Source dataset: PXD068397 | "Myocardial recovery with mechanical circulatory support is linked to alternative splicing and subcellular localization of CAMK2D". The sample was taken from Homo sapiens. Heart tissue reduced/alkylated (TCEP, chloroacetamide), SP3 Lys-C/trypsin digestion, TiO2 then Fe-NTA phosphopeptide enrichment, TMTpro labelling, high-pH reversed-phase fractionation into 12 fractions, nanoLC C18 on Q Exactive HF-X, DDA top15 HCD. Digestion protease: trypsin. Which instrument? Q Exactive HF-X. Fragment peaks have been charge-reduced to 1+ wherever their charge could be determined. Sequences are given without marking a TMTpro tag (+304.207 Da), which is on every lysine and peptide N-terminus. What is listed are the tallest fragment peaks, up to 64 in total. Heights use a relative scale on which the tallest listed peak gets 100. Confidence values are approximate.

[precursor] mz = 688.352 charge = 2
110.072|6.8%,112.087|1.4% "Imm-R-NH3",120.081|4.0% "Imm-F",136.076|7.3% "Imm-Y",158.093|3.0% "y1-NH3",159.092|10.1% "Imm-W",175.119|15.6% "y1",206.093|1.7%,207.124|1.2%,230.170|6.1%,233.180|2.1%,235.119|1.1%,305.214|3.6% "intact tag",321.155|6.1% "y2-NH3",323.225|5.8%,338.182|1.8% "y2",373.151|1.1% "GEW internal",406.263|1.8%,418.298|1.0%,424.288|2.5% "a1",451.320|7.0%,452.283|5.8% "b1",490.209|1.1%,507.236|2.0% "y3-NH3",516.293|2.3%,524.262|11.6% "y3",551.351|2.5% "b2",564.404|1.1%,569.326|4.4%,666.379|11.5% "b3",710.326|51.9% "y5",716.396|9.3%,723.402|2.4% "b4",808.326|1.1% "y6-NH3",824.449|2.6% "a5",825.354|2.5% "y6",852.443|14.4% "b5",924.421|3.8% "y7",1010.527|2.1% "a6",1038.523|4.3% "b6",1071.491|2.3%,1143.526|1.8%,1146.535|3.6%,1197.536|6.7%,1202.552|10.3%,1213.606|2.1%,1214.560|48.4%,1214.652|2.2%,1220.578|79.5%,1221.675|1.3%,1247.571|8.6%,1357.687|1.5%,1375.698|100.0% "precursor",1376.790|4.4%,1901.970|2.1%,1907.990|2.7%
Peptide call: FVDGEWYR
Match confidence: near certain, 99%
Other possibilities: -
Modifications: only the fixed ones
Theoretical neutral mass: 1374.6893 Da
Share of listed intensity explained: 54%
Bonds covered: 7 of 7
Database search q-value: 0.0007
From protein: Staphylococcal nuclease domain-containing protein 1 (SND1, Q7KZF4)
Protein's organism: Homo sapiens
Precursor neutral mass: 1374.689 Da
Order not fixed by the main ion series: none